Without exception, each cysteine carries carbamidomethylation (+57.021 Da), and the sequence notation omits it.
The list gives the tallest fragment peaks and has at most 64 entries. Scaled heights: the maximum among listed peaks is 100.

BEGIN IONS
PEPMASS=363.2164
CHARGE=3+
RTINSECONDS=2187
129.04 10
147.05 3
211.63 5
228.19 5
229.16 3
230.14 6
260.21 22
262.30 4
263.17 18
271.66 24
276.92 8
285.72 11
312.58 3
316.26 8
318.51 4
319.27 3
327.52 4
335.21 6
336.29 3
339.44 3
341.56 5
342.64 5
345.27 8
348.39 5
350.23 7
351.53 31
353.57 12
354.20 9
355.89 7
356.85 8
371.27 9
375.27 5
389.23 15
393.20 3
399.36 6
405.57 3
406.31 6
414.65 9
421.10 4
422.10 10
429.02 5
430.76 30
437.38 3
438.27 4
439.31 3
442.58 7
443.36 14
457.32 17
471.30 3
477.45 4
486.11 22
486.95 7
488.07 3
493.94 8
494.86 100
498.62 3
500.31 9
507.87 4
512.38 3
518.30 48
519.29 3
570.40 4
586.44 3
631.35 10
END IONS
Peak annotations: 147.05 y1 +K | 260.21 y2 +L | 389.23 y3 +E | 518.30 y4 +E | 631.35 y5 +I | 316.26 y5++ | 430.76 y7++ +TQ | 494.86 y8++ +K | 228.19 b2 +VK | 457.32 b4 +TQ | 570.40 b5 +I | 285.72 b5++ | 350.23 b6++ +E | 414.65 b7++ +E | 471.30 b8++ +L | 129.04 y1-H2O | 500.31 y4-H2O | 371.27 y3-H2O or y6-H2O++ | 519.29 y4 isotope
Best hit: VKTQIEELK
Conf.: very strong
Formula: C48H86N12O16
Backbone bonds with an ion: 7 of 8
Taxon: Staphylococcus aureus
Stretches of unproven order: T3-Q4

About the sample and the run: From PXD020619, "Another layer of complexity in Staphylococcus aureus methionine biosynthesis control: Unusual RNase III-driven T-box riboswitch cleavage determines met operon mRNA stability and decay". Organism(s): Staphylococcus aureus subsp. aureus str. Newman. Protease for the digest: trypsin. Note that fragmentation was by CID. Fragments were measured at unit resolution, so match them within 0.5 m/z.